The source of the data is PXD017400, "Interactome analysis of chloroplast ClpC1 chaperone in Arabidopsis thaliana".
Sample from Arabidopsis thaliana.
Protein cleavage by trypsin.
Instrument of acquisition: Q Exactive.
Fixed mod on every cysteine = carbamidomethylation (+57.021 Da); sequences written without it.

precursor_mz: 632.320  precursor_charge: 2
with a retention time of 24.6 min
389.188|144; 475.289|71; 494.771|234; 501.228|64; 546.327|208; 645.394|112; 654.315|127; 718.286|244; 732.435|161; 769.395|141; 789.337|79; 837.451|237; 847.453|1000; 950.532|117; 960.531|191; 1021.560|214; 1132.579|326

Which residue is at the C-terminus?
Lysine, written K.

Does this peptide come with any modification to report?
Yes, it has deamidation on N5.

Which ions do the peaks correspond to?
y4 475.289 | y5 546.327 | y6 645.394 | y7 732.435 | y8 847.453 | y9 960.531 | y11 1132.579 | b8 789.337

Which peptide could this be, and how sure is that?
MGDLN[Deamidated]SVAQISK
Probability correct: 99%

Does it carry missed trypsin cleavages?
Count: 0.

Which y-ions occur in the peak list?
y4, y5, y6, y7, y8, y9 and y11.

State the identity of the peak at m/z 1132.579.
It is y11 at m/z 1132.579: the last 11 residues (GDLNSVAQISK), charge 1+.